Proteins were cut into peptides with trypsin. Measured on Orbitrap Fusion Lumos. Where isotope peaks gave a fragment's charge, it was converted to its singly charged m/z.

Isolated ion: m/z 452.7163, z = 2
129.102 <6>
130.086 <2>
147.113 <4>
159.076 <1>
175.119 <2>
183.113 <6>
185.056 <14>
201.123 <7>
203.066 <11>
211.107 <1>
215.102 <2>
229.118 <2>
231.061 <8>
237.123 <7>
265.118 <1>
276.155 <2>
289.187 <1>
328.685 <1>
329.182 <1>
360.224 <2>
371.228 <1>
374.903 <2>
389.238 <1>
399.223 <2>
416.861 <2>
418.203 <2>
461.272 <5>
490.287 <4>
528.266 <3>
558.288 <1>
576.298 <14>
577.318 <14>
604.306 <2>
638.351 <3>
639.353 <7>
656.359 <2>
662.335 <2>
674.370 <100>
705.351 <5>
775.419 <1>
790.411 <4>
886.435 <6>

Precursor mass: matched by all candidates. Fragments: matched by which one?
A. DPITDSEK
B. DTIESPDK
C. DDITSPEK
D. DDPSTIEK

Answer: D

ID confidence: firm
Peak assignments: 147.11 y_1; 276.16 y_2; 389.24 y_3; 490.29 y_4; 577.32 y_5; 674.37 y_6; 231.06 b_2; 129.10 y_1-H2O; 130.09 y_1-NH3; 371.23 y_3-H2O; 656.36 y_6-H2O; 328.69 y_6-H2O^2; 203.07 a_2; 399.22 PSTI internal; 528.27 PSTIE internal